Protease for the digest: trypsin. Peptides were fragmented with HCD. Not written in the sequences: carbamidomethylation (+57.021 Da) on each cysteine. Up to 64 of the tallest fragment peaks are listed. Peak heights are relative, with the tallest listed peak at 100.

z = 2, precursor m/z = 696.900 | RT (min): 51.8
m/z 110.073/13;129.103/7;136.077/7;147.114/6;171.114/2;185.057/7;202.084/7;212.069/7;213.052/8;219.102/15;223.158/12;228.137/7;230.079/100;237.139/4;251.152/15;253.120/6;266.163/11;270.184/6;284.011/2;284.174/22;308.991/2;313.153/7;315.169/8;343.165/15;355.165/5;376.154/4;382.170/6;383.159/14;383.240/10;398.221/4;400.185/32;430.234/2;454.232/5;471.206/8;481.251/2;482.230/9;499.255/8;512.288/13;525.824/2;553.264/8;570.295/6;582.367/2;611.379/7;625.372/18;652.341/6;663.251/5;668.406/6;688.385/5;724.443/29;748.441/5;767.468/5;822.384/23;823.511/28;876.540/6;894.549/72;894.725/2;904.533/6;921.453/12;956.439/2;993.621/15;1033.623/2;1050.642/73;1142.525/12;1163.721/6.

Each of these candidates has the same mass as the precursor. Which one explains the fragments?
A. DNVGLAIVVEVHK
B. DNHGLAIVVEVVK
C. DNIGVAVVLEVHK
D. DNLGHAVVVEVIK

C - DNIGVAVVLEVHK.

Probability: 99%
Marked peaks:
- y1+, 147.114
- y2+, 284.174
- y3+, 383.240
- y4+, 512.288
- y5+, 625.372
- y6+, 724.443
- y7+, 823.511
- y8+, 894.549
- y9+, 993.621
- y10+, 1050.642
- y10++, 525.824
- y11+, 1163.721
- y11++, 582.367
- b2+, 230.079
- b3+, 343.165
- b4+, 400.185
- b5+, 499.255
- b6+, 570.295
- y1-H2O+, 129.103
- y2-H2O+, 266.163
- y8-H2O+, 876.540
- y10-NH3+, 1033.623
- b2-H2O+, 212.069
- b2-NH3+, 213.052
- b4-NH3+, 383.159
- b5-NH3+, 482.230
- b6-NH3+, 553.264
- b7-NH3+, 652.341
- a2+, 202.084
- a3+, 315.169
- precursor-NH3++, 688.385
- internal-IG, 171.114
- internal-NI, 228.137
- internal-VH, 237.139
- internal-IGV, 270.184
- immonium H, 110.073